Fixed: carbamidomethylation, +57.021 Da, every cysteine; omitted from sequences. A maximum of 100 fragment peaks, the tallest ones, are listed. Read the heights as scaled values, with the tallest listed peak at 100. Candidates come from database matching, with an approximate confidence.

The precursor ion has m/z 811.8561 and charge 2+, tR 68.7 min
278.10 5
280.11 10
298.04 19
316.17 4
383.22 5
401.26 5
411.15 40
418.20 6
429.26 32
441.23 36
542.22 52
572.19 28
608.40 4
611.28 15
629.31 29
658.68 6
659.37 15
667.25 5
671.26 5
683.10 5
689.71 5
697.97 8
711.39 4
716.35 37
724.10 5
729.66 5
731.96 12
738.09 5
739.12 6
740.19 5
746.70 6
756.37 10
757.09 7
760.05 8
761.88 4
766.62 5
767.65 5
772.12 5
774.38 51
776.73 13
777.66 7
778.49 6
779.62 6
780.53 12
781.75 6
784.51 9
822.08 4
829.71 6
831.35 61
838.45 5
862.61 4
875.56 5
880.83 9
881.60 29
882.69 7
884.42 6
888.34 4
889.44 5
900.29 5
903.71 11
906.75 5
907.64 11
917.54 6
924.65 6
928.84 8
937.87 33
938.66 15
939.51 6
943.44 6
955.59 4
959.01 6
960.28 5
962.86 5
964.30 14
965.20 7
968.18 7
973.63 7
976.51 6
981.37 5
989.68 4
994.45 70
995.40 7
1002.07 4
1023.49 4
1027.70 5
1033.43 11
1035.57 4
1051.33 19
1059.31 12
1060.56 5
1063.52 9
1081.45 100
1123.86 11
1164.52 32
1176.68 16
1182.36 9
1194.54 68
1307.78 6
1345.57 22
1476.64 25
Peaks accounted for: 278.10 y2 | 298.04 b3-H2O | 316.17 b3 | 401.26 a4 | 411.15 b4-H2O | 429.26 b4 | 441.23 y3 | 542.22 b5 | 572.19 y4 | 611.28 b6-H2O | 629.31 b6 | 659.37 y5 | 697.97 y12^2+ | 716.35 y6 | 774.38 b7-H2O | 831.35 y7 | 889.44 b8-H2O | 964.30 b9 | 965.20 b9 iso1 | 994.45 y8 | 995.40 y8 iso1 | 1023.49 a10 | 1033.43 b10-H2O | 1051.33 b10 | 1063.52 y9-H2O | 1081.45 y9 | 1164.52 b11-H2O | 1194.54 y10 | 1345.57 b12 | 1476.64 b13
Likeliest peptide: (fo)-EASILSYDGSMYMK (fairly high, 85%)
PTMs: formylation on the N-terminus | Chemical formula: C70H107N15O25S2 | Monoisotopic mass: 1621.7004 Da | Residues whose order the peaks leave open: E1-A2

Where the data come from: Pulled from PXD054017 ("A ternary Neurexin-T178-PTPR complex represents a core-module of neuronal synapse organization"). Organisms in this study: Mus musculus and Rattus norvegicus. Conditions of this sample: material: brain membrane fraction; treatment: affinity purification with anti-NRX3; method: Orbitrap Elite, CID top10. Digestion was done with trypsin. Acquired with CID fragmentation. MS2 resolution: low (0.5 m/z tolerance).